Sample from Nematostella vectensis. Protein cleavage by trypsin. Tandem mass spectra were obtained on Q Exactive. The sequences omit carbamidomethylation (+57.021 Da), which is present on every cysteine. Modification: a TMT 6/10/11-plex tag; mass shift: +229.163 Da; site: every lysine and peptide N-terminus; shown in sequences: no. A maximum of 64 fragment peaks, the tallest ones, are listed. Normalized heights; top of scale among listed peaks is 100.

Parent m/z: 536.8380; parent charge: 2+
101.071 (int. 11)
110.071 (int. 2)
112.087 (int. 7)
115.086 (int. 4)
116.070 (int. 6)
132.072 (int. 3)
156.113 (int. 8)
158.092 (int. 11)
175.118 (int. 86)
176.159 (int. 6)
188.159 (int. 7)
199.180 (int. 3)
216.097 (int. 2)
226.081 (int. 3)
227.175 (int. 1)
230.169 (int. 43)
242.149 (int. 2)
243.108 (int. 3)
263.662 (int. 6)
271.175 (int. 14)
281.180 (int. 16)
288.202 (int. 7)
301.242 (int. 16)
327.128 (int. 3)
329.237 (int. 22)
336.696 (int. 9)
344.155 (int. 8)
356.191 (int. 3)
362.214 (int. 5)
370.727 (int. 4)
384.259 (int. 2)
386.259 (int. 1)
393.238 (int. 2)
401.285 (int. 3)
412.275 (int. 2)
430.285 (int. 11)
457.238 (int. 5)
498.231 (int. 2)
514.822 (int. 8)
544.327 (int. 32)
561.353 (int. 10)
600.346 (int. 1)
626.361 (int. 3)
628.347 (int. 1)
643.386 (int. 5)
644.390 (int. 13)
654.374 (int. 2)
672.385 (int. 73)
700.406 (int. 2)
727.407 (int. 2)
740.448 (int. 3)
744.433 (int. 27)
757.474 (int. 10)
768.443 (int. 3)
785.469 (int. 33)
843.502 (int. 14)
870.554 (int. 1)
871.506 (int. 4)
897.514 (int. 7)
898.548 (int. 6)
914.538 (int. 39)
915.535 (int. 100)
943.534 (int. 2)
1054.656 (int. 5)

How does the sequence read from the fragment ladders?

The precursor, m/z 536.8380 with charge state 2+, has neutral mass 1071.661 Da.

Take water plus a proton (19.018) as the start and read the y series from the C-terminus:
y1 175.118: +156.100 = R
y2 288.202: +113.084 = L/I
y3 401.285: +113.083 = L/I
y5 643.386: +242.101 = tentatively N + Q, order unknown
y6 744.433: +101.047 = T
Difference between MH+ and the last y ion: 328.24 = V with the terminal +229.16

b series, N-terminal residue first, counted from a proton (1.007):
b1 329.237: +328.230 = V with the terminal +229.16
b2 430.285: +101.048 = T
b3 544.327: +114.042 = N
b4 672.385: +128.058 = Q
b5 785.469: +113.084 = L/I
b6 898.548: +113.079 = L/I
Subtract the last b ion from the whole peptide (MH+, less water): 156.11 = R

Peptide matched to the spectrum: VTNQIIR, computed mass 1071.660 Da. These steps cannot tell L from I.

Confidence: 99%
Annotation:
- imm Q, 101.071
- imm R-NH3, 112.087
- y1-NH3, 158.092
- y1, 175.118
- internal-II-CO, 199.180
- internal-TN, 216.097
- internal-II, 227.175
- whole tag, 230.169
- internal-QI, 242.149
- internal-NQ, 243.108
- y2-NH3, 271.175
- y2, 288.202
- a1, 301.242
- b1, 329.237
- internal-TNQ, 344.155
- internal-NQI, 356.191
- y3-NH3, 384.259
- y3, 401.285
- b2-H2O, 412.275
- b2, 430.285
- internal-TNQI, 457.238
- b3, 544.327
- y5-NH3, 626.361
- y5, 643.386
- a4, 644.390
- b4-H2O, 654.374
- b4, 672.385
- y6-NH3, 727.407
- y6, 744.433
- a5, 757.474
- b5-NH3, 768.443
- b5, 785.469
- a6, 870.554
- b6, 898.548